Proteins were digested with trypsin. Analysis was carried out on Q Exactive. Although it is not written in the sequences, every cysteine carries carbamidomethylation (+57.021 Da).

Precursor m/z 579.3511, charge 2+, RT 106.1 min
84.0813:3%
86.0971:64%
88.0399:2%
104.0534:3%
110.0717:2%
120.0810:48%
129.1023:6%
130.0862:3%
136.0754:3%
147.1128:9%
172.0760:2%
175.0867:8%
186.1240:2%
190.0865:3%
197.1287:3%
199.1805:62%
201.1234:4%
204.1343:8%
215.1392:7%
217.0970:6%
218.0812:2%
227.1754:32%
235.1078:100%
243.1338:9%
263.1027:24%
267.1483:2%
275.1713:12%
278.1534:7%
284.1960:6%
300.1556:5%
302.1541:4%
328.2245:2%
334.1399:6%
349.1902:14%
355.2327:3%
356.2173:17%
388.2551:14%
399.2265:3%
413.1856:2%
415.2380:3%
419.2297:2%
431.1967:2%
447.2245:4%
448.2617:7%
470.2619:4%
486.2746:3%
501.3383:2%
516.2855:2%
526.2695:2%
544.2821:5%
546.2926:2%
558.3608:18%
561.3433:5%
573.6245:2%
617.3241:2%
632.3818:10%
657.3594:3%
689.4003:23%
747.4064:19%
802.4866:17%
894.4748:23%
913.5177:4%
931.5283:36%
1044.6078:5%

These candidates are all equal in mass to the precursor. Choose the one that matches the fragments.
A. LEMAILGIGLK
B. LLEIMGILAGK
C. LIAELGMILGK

The peptide is LLEIMGILAGK (B). Compare the matched b and y ions: 3 for A, 13 for B and 6 for C.

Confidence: almost certain, 99%
Fragment ions: 84.08 imm K-NH3 | 86.10 imm L/I | 104.05 imm M | 129.10 y1-H2O | 130.09 y1-NH3 | 147.11 y1 | 186.12 y2-H2O | 199.18 a2 | 204.13 y2 | 215.14 int. LE-CO | 227.18 b2 | 243.13 int. LE | 275.17 y3 | 284.20 int. GIL | 302.15 int. IMG | 328.22 a3 | 355.23 int. GILA | 356.22 b3 | 388.26 y4 | 415.24 int. IMGI | 431.20 int. EIMG | 501.34 y5 | 558.36 y6 | 657.36 b6 | 689.40 y7 | 802.49 y8 | 913.52 y9-H2O | 931.53 y9 | 1044.61 y10